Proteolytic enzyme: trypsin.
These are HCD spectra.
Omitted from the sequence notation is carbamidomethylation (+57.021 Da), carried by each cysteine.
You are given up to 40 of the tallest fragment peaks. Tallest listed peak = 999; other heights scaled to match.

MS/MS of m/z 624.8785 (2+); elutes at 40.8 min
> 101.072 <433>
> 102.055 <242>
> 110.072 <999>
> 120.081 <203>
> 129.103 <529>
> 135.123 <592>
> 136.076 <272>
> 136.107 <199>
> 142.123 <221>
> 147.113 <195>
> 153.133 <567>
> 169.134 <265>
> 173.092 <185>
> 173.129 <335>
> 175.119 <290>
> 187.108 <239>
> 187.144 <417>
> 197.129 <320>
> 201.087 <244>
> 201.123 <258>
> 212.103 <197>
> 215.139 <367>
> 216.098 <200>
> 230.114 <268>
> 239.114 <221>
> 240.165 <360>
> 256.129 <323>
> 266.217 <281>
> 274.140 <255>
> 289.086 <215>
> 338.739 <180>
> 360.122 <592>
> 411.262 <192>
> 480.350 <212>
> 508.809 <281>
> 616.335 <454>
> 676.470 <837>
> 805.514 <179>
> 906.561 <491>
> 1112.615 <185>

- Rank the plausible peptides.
  LTQTEPVTLIK(+6) (confidence 99%)

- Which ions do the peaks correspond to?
  153.133 (y1), 266.217 (y2), 480.350 (y4), 676.470 (y6), 338.739 (y6++), 805.514 (y7), 906.561 (y8), 215.139 (b2), 135.123 (y1-H2O), 136.107 (y1-NH3), 508.809 (y9-H2O++), 197.129 (b2-H2O), 187.144 (a2), 411.262 (int. PVTL), 101.072 (immonium Q), 102.055 (immonium E)

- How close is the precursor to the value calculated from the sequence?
  The deviation from the calculated m/z of 624.8789 is -0.6 ppm.

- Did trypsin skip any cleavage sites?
  No missed sites.

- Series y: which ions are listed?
  y1, y2, y4, y6, y7 and y8.